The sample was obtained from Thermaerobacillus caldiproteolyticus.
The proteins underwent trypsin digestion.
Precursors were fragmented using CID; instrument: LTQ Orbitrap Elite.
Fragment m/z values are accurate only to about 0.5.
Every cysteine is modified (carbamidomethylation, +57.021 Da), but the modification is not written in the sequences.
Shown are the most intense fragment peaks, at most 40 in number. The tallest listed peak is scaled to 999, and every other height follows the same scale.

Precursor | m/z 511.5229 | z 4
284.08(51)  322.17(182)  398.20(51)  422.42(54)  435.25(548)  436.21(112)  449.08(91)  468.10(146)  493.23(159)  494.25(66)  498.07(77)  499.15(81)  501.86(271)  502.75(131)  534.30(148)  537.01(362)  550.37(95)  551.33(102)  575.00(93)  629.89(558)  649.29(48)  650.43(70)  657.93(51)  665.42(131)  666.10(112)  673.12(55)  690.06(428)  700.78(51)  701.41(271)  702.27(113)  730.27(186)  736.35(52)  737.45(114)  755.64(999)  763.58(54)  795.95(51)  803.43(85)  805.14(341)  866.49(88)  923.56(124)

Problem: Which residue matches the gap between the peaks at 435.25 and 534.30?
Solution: The difference is 99.05, which corresponds to valine (V), residue mass 99.07.

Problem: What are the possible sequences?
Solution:
* GVPSPVKRPEDTDMVIFR - secure, 99%

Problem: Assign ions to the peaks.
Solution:
y2+: 322.17
y3+: 435.25
y3+ M+1: 436.21
y4+: 534.30
b15+++: 537.01
y16+++: 629.89
b7+ or y5+: 665.42
y11++ or b13++: 690.06
b14++: 755.64
b15-H2O++: 795.95
y13++ or b8-H2O+: 803.43
b15++: 805.14

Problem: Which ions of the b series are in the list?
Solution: b14 and b15.

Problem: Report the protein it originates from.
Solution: Isocitrate dehydrogenase [NADP] (HNR31_000536, A0A7V9Z4B3), residues 127 to 144.